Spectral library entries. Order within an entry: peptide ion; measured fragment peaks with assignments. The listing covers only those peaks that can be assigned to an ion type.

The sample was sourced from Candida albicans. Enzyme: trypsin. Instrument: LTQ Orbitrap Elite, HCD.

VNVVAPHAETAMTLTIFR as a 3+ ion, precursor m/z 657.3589
102.056 159 immonium E
104.054 171 immonium M
110.072 891 immonium H
120.082 710 immonium F
175.120 313 y(1)+
186.125 311 a(2)+
197.093 190 b(2)-NH3+
214.120 999 b(2)+
268.167 251 int VAP
306.158 128 int APH
313.189 216 b(3)+
338.147 179 int HAE
367.237 128 int VVAP
536.321 185 y(4)+
649.410 130 y(5)+
695.864 223 y(12)++
744.391 256 y(13)++
750.458 206 y(6)+
1053.583 159 y(9)+
1182.628 218 y(10)+
1253.662 334 y(11)+
How sure: 99%